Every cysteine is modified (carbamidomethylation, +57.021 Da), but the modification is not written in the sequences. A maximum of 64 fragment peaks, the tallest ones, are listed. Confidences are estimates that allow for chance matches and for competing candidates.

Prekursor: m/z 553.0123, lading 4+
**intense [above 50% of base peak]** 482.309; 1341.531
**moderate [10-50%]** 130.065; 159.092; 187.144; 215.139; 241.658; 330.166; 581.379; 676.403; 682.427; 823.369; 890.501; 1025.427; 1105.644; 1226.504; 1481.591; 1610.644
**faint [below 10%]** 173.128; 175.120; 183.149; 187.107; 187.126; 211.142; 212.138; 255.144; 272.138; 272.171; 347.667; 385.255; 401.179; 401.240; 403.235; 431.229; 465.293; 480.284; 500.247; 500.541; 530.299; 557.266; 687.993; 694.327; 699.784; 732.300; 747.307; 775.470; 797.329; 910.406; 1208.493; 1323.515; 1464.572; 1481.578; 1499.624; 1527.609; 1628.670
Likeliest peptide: RDEVGHESN(+0.98)SNDWTVPLPR
Confidence: 0.70
Could also be: RDEVGHESNSN(+0.98)DWTVPLPR, probability 0.30
Species: Trichoplusia ni; Neutral mass: 2208.020 Da
Peaks accounted for (top candidate): imm. W (159.09), y_1 (175.12), int PL-CO (183.15), int PL (211.14), y_4++ (241.66), y_2-NH3 (255.14), b_2 (272.14), y_2 (272.17), b_6++ (347.67), y_3 (385.26), b_3 (401.18), y_4 (482.31), b_4 (500.25), b_5 (557.27), y_5 (581.38), y_6 (682.43), b_6 (694.33), b_7 (823.37), b_8 (910.41), b_9 (1025.43), b_11-H2O (1208.49), b_11 (1226.50), b_12-H2O (1323.52), b_12 (1341.53), a_13 (1499.62), b_13 (1527.61), b_14-H2O (1610.64), b_14 (1628.67)

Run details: Species listed for the study: Spodoptera frugiperda and Trichoplusia ni. Experimental condition: strain: High Five; material: cells; extract: tryptic peptides, high pH reversed-phase prefractionated; method: MaxQuant Andromeda peak list, HCD FTMS. The digesting enzyme was trypsin. Where isotope peaks gave a fragment's charge, it was converted to its singly charged m/z.